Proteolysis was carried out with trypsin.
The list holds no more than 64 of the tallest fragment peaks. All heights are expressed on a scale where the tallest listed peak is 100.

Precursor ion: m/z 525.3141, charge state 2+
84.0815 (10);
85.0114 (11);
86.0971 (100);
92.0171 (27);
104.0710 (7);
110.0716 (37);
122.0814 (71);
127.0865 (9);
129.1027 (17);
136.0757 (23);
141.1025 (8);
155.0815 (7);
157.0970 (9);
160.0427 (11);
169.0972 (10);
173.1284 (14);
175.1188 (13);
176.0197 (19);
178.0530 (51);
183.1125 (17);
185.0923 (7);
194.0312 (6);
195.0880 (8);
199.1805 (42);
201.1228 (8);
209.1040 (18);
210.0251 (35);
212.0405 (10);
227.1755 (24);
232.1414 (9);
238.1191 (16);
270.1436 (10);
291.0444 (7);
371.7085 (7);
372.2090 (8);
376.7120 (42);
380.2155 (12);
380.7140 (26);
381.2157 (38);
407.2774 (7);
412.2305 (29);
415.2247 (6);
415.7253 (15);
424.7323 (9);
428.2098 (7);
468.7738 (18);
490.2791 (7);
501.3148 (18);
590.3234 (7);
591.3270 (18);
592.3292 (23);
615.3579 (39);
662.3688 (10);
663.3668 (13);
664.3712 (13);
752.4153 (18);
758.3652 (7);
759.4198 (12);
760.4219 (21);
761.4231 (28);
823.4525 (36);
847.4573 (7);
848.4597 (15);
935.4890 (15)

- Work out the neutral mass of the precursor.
  1048.614 Da = 2 × (m/z − 1.00728).

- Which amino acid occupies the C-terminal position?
  Arginine (R)

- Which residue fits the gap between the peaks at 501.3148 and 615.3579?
  The step is 114.0431; asparagine (N) has residue mass 114.0429 and matches it.

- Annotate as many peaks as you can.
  {"y1 +R": 175.12, "y2 +G": 232.14, "y5 +GLV": 501.31, "y6 +N": 615.36, "y7 +H": 752.42, "y7^2": 376.71, "y8 +A": 823.45, "y8^2": 412.23, "y9^2 +L": 468.77, "b2 +IL": 227.18, "a2": 199.18, "L/I immonium": 86.10, "H immonium": 110.07}

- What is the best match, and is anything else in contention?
  ILAHNGLVGR
P(correct): 0.99

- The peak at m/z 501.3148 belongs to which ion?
  The peak at m/z 501.3148 comes from y5, that is, the last 5 residues (GLVGR), charge 1+.

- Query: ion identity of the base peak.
  The peak at m/z 86.0971 is assigned to L/I immonium, which represents the immonium ion of leucine or isoleucine.